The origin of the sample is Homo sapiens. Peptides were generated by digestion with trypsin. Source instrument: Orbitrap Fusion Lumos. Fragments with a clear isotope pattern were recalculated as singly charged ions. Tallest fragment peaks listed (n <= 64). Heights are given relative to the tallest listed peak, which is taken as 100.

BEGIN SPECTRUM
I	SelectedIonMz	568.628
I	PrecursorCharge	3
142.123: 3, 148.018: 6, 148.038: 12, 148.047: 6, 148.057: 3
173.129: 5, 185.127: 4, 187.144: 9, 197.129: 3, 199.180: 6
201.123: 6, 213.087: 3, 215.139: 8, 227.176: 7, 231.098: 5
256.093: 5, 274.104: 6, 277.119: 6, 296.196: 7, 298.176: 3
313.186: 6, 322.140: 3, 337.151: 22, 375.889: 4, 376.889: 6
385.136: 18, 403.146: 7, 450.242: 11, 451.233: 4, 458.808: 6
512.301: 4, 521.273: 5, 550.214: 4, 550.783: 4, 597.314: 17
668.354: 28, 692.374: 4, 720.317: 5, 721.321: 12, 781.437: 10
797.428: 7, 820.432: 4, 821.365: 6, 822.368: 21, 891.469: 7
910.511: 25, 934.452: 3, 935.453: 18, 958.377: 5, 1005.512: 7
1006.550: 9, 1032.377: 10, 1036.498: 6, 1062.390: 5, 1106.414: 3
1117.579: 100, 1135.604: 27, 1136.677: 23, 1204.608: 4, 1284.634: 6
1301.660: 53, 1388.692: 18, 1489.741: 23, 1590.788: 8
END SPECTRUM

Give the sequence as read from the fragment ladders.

Neutral mass 1702.862 Da (precursor m/z 568.628, 3+).

y series, C-terminal end first, starting from the mass of water plus a proton (19.018):
y1 185.127: +166.109 = R(+10.01)
y3 451.233: +266.106 = a gap that could be E + H
y5 692.374: +241.141 = a gap that could be L/I + Q
y6 820.432: +128.058 = Q
y7 891.469: +71.037 = A
y8 1005.512: +114.043 = N
y10 1204.608: +199.096 = a gap that could be A + Q
y11 1301.660: +97.052 = P
y12 1388.692: +87.032 = S
y13 1489.741: +101.049 = T
y14 1590.788: +101.047 = T
Intact peptide (MH+) less the final y ion: 113.08 = L/I

Reading, N- to C-terminus: LTTSP<199.096>NAQ<241.141><266.106>R[Label:13C(6)15N(4)] (unresolved stretches are given as masses). L = Leu or Ile.

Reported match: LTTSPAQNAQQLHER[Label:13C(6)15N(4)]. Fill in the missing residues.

The gap of 199.096 is AQ, calculated 199.096.
The gap of 241.141 is QL, calculated 241.143.
The gap of 266.106 is HE, calculated 266.102.
Its calculated mass is 1702.863 Da, and the precursor gives 1702.862.

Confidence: 99%
Assigned peaks: y_11 at 1301.660, y_13 at 1489.741, y_12 at 1388.692, a_2 at 187.144, b_2 at 215.139, y_14 at 1590.788, y_8 at 1005.512, y_7 at 891.469, y_11-NH3 at 1284.634, y_6 at 820.432, y_1 at 185.127, y_3 at 451.233, y_5 at 692.374, y_10 at 1204.608, b_2-H2O at 197.129, b_3-H2O at 298.176